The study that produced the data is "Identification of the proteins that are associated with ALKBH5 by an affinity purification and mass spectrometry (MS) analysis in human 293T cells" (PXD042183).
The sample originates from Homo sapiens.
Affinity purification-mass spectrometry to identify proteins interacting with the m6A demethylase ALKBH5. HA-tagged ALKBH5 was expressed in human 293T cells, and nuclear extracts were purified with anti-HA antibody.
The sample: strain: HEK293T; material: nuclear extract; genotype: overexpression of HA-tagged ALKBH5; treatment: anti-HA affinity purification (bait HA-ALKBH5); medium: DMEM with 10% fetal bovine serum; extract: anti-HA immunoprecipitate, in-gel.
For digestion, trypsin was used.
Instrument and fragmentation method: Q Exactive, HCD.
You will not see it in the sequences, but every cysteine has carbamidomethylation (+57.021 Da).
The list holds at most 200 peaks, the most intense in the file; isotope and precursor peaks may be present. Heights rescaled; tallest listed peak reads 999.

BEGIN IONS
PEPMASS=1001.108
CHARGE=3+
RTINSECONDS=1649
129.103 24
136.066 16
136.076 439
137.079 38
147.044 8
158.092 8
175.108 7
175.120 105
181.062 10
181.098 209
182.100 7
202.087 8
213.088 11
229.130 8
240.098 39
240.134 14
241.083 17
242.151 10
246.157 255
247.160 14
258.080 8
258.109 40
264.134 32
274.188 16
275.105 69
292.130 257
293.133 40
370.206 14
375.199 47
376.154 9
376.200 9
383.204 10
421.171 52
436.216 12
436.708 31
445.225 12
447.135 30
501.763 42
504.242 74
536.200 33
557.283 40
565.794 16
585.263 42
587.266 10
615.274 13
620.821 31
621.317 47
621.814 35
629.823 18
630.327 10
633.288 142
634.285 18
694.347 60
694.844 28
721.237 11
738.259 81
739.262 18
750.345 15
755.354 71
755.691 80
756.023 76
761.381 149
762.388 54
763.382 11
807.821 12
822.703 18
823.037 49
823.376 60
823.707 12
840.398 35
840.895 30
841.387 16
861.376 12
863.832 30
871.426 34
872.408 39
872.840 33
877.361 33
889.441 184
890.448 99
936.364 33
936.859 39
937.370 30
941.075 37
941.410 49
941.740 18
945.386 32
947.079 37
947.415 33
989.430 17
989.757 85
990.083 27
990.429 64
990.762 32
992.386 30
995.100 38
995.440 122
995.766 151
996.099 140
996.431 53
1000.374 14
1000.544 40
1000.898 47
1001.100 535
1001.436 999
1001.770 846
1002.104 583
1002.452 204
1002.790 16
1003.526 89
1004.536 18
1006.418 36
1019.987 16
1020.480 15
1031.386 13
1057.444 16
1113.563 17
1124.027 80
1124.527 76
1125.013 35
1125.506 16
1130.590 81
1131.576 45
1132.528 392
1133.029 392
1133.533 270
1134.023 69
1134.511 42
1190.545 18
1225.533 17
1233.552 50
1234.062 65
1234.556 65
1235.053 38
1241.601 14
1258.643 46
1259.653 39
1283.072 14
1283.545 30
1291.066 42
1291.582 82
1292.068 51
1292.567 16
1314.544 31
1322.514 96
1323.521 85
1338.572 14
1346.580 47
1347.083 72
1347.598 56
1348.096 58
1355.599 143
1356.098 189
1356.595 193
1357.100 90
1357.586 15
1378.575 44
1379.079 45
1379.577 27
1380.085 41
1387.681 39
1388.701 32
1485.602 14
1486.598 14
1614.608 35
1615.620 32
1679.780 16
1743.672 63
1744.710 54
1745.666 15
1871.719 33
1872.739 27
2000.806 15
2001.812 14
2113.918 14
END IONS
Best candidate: YQEDSDPERSDYEEQQLQKEEEAR (almost certain, 99%)
Mods: none
Chemical formula: C123H185N35O53
Calculated monoisotopic mass: 3000.2857 Da
Share of listed intensity explained: 78%
Cleavages seen: 16 of 23
Protein match: RNA demethylase ALKBH5 (ALKBH5, Q6P6C2)
Measured neutral mass: 3000.302 Da
Annotated peaks: 136.076 imm(Y), 137.079 imm(Y) iso1, 158.092 y1-NH3, 175.120 y1, 213.088 int DP, 229.130 y2-NH3, 240.098 int QE-H2O, 242.151 int QL, 246.157 y2, 247.160 y2 iso1, 258.109 int QE, 264.134 a2, 275.105 b2-NH3, 292.130 b2, 293.133 b2 iso1, 370.206 int QQL, 375.199 y3, 376.200 y3 iso1, 383.204 int PER, 421.171 b3, 436.216 y7-H2O²⁺, 436.708 y7-NH3²⁺, 445.225 y7²⁺, 447.135 int EDSD, 501.763 y8²⁺, 504.242 y4, 536.200 b4, 557.283 y9-NH3²⁺, 565.794 y9²⁺, 585.263 int PERSD, 615.274 y5-H2O, 620.821 y10-H2O²⁺, 621.317 y10-NH3²⁺, 621.814 y10-NH3²⁺ iso1, 629.823 y10²⁺, 630.327 y10²⁺ iso1, 633.288 y5, 634.285 y5 iso1, 694.347 y11²⁺, 694.844 y11²⁺ iso1, 721.237 b6-NH3, 738.259 b6, 739.262 b6 iso1, 750.345 y12-NH3²⁺, 761.381 y6, 762.388 y6 iso1, 807.821 b13²⁺, 840.398 y13²⁺, 840.895 y13²⁺ iso1, 863.832 b14-NH3²⁺, 871.426 y7-H2O, 872.408 y7-NH3, 889.441 y7, 890.448 y7 iso1, 936.364 b15²⁺, 936.859 b15²⁺ iso1, 995.100 precursor-H2O³⁺, 995.440 precursor-NH3³⁺, 995.766 precursor-NH3³⁺ iso1, 996.099 precursor-NH3³⁺ iso2, 996.431 precursor-NH3³⁺ iso3, 1001.100 precursor³⁺, 1001.436 precursor³⁺ iso1, 1001.770 precursor³⁺ iso2, 1002.104 precursor³⁺ iso3, 1113.563 y9-NH3, 1124.027 y18-NH3²⁺, 1124.527 y18-NH3²⁺ iso1, 1130.590 y9, 1132.528 y18²⁺, 1133.029 y18²⁺ iso1, 1133.533 y18²⁺ iso2, 1233.552 y20²⁺, 1234.062 y20²⁺ iso1, 1234.556 y20²⁺ iso2, 1235.053 y20²⁺ iso3, 1241.601 y10-NH3, 1258.643 y10, 1259.653 y10 iso1, 1291.066 y21²⁺, 1322.514 b11, 1323.521 b11 iso1, 1346.580 y22-H2O²⁺, 1347.083 y22-H2O²⁺ iso1, 1355.599 y22²⁺, 1356.098 y22²⁺ iso1, 1356.595 y22²⁺ iso2, 1357.100 y22²⁺ iso3, 1378.575 b22²⁺, 1379.079 b22²⁺ iso1, 1379.577 b22²⁺ iso2, 1380.085 b22²⁺ iso3, 1387.681 y11, 1614.608 b13, 1615.620 b13 iso1, 1679.780 y13, 1743.672 b14, 1871.719 b15